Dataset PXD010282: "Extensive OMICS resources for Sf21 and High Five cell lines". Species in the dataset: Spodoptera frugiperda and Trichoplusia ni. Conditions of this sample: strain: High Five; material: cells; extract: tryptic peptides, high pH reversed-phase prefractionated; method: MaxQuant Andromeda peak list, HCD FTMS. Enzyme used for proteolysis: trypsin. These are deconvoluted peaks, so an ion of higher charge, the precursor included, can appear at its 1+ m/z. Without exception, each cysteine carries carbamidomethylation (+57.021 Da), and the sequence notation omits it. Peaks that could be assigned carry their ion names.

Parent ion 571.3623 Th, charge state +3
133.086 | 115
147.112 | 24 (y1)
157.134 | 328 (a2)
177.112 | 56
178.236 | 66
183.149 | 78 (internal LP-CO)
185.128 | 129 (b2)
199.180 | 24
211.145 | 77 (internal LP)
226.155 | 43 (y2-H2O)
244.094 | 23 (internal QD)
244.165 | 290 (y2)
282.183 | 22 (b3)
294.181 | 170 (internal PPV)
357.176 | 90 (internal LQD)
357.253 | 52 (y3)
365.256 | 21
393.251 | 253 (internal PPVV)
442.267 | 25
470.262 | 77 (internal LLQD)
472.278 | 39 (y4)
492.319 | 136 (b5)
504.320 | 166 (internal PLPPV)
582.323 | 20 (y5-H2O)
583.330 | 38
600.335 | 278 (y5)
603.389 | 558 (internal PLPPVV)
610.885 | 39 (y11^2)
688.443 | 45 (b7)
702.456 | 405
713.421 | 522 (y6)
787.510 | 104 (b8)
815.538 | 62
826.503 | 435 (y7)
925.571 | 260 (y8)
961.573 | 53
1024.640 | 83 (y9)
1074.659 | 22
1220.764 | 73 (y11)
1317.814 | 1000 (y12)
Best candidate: ALPLPPVVVLLQDLPK (confidence 99%)
Modifications: none
Formula: C83H142N18O20
Bonds covered: 13 of 15
Measured neutral mass: 1711.065 Da
Order not shown by the fragments: A1-L2, P6-V7